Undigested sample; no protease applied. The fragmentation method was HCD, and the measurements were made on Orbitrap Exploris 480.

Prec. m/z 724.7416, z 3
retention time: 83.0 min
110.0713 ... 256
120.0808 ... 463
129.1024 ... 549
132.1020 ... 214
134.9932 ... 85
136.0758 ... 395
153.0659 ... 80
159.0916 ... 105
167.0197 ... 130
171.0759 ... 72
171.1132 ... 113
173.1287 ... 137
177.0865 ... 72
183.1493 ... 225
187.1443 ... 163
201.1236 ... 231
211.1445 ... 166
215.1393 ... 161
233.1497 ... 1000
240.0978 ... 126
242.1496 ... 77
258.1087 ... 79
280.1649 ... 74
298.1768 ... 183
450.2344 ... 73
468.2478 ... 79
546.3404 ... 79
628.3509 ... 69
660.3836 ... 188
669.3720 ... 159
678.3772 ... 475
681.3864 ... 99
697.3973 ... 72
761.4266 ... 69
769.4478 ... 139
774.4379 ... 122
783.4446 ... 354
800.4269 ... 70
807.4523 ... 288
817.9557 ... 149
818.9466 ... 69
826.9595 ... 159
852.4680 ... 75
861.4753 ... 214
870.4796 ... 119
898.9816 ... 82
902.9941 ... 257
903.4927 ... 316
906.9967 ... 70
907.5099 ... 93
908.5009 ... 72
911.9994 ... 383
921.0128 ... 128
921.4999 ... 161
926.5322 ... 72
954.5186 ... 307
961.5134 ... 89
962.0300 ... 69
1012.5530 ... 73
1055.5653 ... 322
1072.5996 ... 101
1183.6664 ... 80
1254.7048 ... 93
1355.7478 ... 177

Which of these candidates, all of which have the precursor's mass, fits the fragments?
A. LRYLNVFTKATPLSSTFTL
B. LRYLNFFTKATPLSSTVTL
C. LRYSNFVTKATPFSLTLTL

The answer is LRYLNFFTKATPLSSTVTL, option B. Matching the b and y ions to the spectrum gives 5 for A, 14 for B and 4 for C.

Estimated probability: 0.99
Marked peaks:
- 132.1020: y1
- 233.1497: y2
- 546.3404: b4
- 660.3836: b5
- 807.4523: b6
- 954.5186: b7
- 1055.5653: b8
- 1183.6664: b9
- 1254.7048: b10
- 1355.7478: b11
- 678.3772: b11²⁺
- 783.4446: b13²⁺
- 826.9595: b14²⁺
- 870.4796: b15²⁺
- 215.1393: y2-H2O
- 669.3720: b11-H2O²⁺
- 774.4379: b13-H2O²⁺
- 817.9557: b14-H2O²⁺
- 861.4753: b15-H2O²⁺
- 911.9994: b16-H2O²⁺
- 962.0300: b17-NH3²⁺
- 1012.5530: b18-NH3²⁺
- 173.1287: int LS-CO
- 183.1493: int PL-CO
- 201.1236: int LS
- 211.1445: int PL
- 280.1649: int PLS-H2O
- 298.1768: int PLS
- 120.0808: imm. F
- 136.0758: imm. Y